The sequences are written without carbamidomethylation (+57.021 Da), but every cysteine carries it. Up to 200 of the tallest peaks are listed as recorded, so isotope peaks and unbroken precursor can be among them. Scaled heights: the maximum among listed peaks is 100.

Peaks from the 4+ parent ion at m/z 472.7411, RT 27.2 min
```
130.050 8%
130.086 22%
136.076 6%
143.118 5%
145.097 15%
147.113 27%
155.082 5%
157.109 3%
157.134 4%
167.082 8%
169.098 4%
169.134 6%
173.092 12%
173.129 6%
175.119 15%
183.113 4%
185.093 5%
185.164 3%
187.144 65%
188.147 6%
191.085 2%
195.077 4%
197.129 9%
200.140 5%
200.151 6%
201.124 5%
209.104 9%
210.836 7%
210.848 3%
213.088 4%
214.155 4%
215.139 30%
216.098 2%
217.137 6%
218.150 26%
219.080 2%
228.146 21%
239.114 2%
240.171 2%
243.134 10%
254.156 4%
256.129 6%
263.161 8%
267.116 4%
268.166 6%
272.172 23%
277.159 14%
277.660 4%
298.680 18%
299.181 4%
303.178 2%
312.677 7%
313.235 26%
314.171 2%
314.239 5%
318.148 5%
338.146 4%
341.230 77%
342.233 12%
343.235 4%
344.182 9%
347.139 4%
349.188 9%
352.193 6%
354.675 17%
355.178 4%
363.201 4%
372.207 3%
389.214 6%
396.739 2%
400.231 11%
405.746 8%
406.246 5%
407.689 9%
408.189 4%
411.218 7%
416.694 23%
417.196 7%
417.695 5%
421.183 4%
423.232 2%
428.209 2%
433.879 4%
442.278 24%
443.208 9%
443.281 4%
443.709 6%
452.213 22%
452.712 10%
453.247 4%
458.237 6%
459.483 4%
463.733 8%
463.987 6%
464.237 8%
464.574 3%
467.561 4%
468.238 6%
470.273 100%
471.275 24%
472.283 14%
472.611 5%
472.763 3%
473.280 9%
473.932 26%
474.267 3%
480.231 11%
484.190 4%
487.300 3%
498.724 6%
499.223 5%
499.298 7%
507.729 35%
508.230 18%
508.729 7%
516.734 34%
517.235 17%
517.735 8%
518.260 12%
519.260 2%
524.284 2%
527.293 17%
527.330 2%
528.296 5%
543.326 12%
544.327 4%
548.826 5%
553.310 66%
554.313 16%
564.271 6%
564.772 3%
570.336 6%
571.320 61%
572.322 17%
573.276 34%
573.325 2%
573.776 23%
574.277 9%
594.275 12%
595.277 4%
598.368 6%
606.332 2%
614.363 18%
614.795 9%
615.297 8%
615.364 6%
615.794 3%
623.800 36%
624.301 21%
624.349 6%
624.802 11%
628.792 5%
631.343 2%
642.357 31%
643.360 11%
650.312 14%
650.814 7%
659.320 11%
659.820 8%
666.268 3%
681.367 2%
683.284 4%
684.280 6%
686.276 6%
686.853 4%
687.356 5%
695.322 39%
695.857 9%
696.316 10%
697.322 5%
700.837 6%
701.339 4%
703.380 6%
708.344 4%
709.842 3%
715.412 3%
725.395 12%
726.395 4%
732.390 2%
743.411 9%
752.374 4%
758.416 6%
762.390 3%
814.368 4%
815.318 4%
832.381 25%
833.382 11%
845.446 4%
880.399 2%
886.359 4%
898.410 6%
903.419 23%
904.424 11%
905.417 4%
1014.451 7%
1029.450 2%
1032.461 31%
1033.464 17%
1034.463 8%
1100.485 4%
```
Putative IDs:
1. RALETATIEAHTNMMAK (confidence 0.99)
Precursor mass error: +0.6 ppm
Explained intensity: 74%
Backbone bonds with an ion: 15 of 16
Order not shown by the fragments: R1-A2
Peak annotations:
470.273	b4
341.230	b3
553.310	b5-H2O
187.144	TI-CO internal
571.320	b5
695.322	y6
623.800	y11 2+
507.729	y9-H2O 2+
573.276	y10 2+
516.734	y9 2+
642.357	b6
1032.461	y9
215.139	TI internal
147.113	y1
313.235	a3
218.150	y2
832.381	y7
471.275	b4 M+1
442.278	a4
573.776	y10 2+ M+1
416.694	y7 2+
903.419	y8
130.086	y1-NH3
452.213	y8 2+
624.301	y11 2+ M+1
228.146	b2
508.230	y9-H2O 2+ M+1
614.363	a6
1033.464	y9 M+1
572.322	b5 M+1
517.235	y9 2+ M+1
554.313	b5-H2O M+1
145.097	TA-CO internal
650.312	y12-H2O 2+
277.159	b5-H2O 2+
472.283	b4 M+2
342.233	b3 M+1
594.275	y5
725.395	b7-H2O
543.326	a5
173.092	TA internal
480.231	y4
904.424	y8 M+1
643.360	b6 M+1
833.382	y7 M+1
659.320	y12 2+
624.802	y11 2+ M+2
243.134	LE internal
452.712	y8 2+ M+1
614.795	y11-H2O 2+
407.689	y7-H2O 2+
349.188	y3
209.104	AH internal
695.857	b13-H2O 2+
743.411	b7
197.129	TI-H2O internal
443.208	y8-H2O 2+
574.277	y10 2+ M+2
344.182	LET internal
1034.463	y9 M+2
517.735	y9 2+ M+2
659.820	y12 2+ M+1
615.297	y11-H2O 2+ M+1
650.814	y12-H2O 2+ M+1
417.196	y7 2+ M+1
1014.451	y9-H2O
508.729	y9-H2O 2+ M+2
312.677	b6-H2O 2+
624.349	b6-H2O
188.147	TI-CO internal M+1
200.151	a2
443.709	y8-H2O 2+ M+1
564.271	y10-H2O 2+
468.238	p-H2O 4+
700.837	y13-H2O 2+
615.364	a6 M+1
417.695	y7 2+ M+2
155.082	TA-H2O internal
201.124	y2-NH3
200.140	y2-H2O
314.239	a3 M+1
347.139	TNM internal
338.146	EAH internal
453.247	b4-NH3
544.327	a5 M+1
443.281	a4 M+1
363.201	b7-H2O 2+
814.368	y7-H2O
726.395	b7-H2O M+1
595.277	y5 M+1
277.660	b5-H2O 2+ M+1
408.189	y7-H2O 2+ M+1
701.339	y13-H2O 2+ M+1
343.235	b3 M+2
709.842	y13 2+
615.794	y11-H2O 2+ M+2
564.772	y10-H2O 2+ M+1
372.207	b7 2+
715.412	a7
573.325	b5 M+2
216.098	TN internal
314.171	ALE internal
239.114	HT internal

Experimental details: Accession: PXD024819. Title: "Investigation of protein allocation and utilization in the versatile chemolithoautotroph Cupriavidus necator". This sample is of Cupriavidus necator H16 origin. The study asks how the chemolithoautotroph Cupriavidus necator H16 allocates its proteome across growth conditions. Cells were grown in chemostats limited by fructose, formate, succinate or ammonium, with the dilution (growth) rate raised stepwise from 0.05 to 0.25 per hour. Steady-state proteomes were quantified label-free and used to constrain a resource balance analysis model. Enzyme: trypsin. The instrument in this experiment was Q Exactive HF; ions were fragmented by HCD.